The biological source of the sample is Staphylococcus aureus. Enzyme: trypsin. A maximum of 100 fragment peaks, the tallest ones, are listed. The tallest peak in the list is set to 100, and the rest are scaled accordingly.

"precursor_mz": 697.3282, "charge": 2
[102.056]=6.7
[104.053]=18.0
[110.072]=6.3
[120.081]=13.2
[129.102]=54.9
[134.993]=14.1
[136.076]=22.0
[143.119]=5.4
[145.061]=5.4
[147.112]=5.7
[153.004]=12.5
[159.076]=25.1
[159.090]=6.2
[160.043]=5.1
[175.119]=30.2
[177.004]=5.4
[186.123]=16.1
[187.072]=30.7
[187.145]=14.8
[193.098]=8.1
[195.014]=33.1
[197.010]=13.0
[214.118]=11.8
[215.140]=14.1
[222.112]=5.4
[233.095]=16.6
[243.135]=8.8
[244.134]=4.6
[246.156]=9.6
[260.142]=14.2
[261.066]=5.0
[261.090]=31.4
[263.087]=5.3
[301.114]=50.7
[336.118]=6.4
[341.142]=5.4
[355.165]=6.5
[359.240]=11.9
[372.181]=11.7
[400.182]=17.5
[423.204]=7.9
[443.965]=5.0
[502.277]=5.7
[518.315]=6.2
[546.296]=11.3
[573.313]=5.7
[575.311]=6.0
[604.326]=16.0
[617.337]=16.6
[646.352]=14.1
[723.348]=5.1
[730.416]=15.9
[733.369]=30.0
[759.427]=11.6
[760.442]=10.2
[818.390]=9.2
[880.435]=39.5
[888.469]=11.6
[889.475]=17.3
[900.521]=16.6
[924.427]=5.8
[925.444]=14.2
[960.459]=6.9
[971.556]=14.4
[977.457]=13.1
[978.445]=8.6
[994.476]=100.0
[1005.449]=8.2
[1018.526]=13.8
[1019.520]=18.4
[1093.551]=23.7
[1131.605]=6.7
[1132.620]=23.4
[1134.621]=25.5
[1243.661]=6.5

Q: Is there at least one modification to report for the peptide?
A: No, none.

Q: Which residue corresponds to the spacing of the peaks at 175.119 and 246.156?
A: The two peaks differ by 71.037; this matches alanine (A), residue mass 71.037.

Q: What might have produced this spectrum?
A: DANVNFENMLAR
Estimated confidence: 99%

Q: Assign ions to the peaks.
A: 102.056 = imm. E, 104.053 = imm. M, 120.081 = imm. F, 159.076 = a(2), 175.119 = y(1), 187.072 = b(2), 246.156 = y(2), 301.114 = b(3), 359.240 = y(3), 400.182 = b(4), 604.326 = y(5), 733.369 = y(6), 880.435 = y(7), 977.457 = y(8)-NH3, 994.476 = y(8), 1093.551 = y(9)